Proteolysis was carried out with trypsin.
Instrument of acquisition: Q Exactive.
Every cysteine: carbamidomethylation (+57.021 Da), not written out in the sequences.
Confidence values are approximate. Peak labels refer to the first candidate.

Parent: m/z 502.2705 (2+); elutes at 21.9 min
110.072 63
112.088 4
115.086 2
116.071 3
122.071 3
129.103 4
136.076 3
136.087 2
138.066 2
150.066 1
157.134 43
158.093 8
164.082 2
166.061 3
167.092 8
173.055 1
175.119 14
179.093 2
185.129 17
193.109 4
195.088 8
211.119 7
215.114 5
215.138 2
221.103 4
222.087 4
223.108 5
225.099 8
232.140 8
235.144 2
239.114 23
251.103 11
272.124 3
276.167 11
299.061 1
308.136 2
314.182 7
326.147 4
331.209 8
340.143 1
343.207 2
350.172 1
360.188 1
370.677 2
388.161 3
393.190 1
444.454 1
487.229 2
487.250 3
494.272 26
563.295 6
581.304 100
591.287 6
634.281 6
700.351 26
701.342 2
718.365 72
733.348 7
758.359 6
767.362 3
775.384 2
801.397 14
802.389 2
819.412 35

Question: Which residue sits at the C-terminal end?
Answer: Arginine, R.

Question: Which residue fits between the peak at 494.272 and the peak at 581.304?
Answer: The residue mass of serine (S) is 87.032, which matches the gap of 87.032.

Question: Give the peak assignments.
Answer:
| m/z | ion |
|---|---|
| 175.119 | y1 +R |
| 232.140 | y2 +G |
| 331.209 | y3 +V |
| 494.272 | y4 +Y |
| 581.304 | y5 +S |
| 718.365 | y6 +H |
| 819.412 | y7 +T |
| 185.129 | b2 +AL |
| 158.093 | y1-17 |
| 215.114 | y2-17 |
| 314.182 | y3-17 |
| 563.295 | y5-18 |
| 700.351 | y6-18 |
| 701.342 | y6-17 |
| 801.397 | y7-18 |
| 802.389 | y7-17 |
| 157.134 | a2 |
| 211.119 | int(TH-28) |
| 215.138 | int(LT) |
| 221.103 | int(TH-18) |
| 223.108 | int(SY-28) |
| 225.099 | int(HS) |
| 239.114 | int(TH) |
| 251.103 | int(SY) |
| 308.136 | int(THS-18) |
| 326.147 | int(THS) |
| 350.172 | int(SYV) |
| 388.161 | int(HSY) |
| 487.229 | int(HSYV) |
| 110.072 | Imm-H |
| 112.088 | Imm-R-17 |
| 136.076 | Imm-Y |

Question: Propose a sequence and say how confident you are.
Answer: ALTHSYVGR
Conf.: near certain, 99%